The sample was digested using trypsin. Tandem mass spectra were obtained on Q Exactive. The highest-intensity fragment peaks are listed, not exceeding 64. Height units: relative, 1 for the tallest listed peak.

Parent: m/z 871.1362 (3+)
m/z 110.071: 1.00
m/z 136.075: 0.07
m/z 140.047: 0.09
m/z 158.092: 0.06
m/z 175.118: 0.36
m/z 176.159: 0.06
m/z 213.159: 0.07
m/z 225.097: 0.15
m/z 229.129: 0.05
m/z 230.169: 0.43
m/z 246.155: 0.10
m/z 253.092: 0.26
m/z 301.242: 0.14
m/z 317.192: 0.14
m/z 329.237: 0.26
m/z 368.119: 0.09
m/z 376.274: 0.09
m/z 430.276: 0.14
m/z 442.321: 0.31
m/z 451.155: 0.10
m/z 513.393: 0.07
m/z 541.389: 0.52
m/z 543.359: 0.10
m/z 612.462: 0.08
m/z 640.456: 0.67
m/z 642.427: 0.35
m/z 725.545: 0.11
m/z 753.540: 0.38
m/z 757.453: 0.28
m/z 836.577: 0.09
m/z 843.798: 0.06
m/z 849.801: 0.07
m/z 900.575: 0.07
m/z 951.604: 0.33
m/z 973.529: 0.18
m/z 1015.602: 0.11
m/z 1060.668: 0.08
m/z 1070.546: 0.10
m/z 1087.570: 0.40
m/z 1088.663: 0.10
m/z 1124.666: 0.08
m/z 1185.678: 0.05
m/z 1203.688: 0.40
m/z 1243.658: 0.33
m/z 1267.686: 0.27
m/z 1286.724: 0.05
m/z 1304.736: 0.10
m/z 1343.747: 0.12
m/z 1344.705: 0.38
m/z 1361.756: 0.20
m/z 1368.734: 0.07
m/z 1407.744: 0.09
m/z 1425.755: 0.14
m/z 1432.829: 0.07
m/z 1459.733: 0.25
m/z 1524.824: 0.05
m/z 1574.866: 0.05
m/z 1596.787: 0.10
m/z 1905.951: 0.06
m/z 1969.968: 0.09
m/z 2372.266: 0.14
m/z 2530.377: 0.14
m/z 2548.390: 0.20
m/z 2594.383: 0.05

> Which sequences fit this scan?
[+229.1629]-VLVVIM[+15.9949]DHDTGVNTDDVILAAR 99%

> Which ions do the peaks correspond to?
110.071 imm. H, 158.092 y1-NH3, 175.118 y1, 213.159 int LV, 225.097 int DH-CO, 229.129 y2-NH3, 230.169 whole tag, 246.155 y2, 253.092 int DH, 301.242 a1, 317.192 y3, 329.237 b1, 368.119 int DHD, 430.276 y4, 442.321 b2, 513.393 a3, 541.389 b3, 543.359 y5, 612.462 a4, 640.456 b4, 642.427 y6, 725.545 a5, 753.540 b5, 757.453 y7, 836.577 b6-CH4SO, 849.801 prec-CH4SO 3+, 900.575 b6, 951.604 b7-CH4SO, 973.529 y9, 1015.602 b7, 1070.546 y10-NH3, 1087.570 y10, 1088.663 b8-CH4SO, 1203.688 b9-CH4SO, 1243.658 y12, 1267.686 b9, 1304.736 b10-CH4SO, 1344.705 y13, 1361.756 b11-CH4SO, 1368.734 b10, 1407.744 b11-H2O, 1425.755 b11, 1459.733 y14, 1524.824 b12, 1574.866 b13-CH4SO, 1596.787 y15, 1969.968 b16